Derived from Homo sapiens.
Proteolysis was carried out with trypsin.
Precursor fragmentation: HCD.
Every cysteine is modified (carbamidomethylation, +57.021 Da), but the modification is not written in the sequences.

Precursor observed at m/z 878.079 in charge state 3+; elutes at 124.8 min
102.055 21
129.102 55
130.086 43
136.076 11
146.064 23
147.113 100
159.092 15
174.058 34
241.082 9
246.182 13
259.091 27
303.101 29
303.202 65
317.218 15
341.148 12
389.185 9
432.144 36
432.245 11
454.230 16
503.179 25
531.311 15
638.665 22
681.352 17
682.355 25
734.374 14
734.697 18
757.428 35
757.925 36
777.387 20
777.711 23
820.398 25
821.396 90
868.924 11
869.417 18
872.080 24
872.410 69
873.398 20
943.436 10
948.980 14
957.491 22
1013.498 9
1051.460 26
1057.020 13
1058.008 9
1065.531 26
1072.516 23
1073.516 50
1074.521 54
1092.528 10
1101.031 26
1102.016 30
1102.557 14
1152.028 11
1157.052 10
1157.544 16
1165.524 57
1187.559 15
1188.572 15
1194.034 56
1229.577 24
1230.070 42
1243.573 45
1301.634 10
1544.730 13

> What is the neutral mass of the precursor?
Evaluating 3 × (m/z − 1.00728) gives 2631.215 Da.

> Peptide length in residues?
A total of 24 residues.

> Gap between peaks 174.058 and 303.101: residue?
The gap is 129.043, which matches glutamate (E), residue mass 129.043.

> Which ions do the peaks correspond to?
147.113 [y1], 246.182 [y2], 303.202 [y3], 432.245 [y4], 531.311 [y5], 1102.557 [y10], 757.428 [y13^2], 957.491 [y18^2], 1065.531 [y20^2], 1101.031 [y21^2], 777.387 [y22^3], 1230.070 [y23^2], 820.398 [y23^3], 174.058 [b1], 303.101 [b2], 432.144 [b3], 503.179 [b4], 943.436 [b17^2], 1051.460 [b19^2], 1165.524 [b21^2], 1194.034 [b22^2], 1243.573 [b23^2], 129.102 [y1-H2O], 130.086 [y1-NH3], 948.980 [y18-NH3^2], 1013.498 [y19-NH3^2], 1057.020 [y20-NH3^2], 1092.528 [y21-NH3^2], 1157.052 [y22-NH3^2], 146.064 [a1], 872.080 [prec-H2O^3], 872.410 [prec-NH3^3], 241.082 [int EE-H2O], 259.091 [int EE], 102.055 [Imm-E], 757.925 [y13^2 iso1], 1157.544 [y22-NH3^2 iso1]

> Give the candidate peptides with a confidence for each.
[Acetyl]-MEEASEGGGNDRVRNLQSEVEGVK
Estimated confidence: 99%
Alternatives: -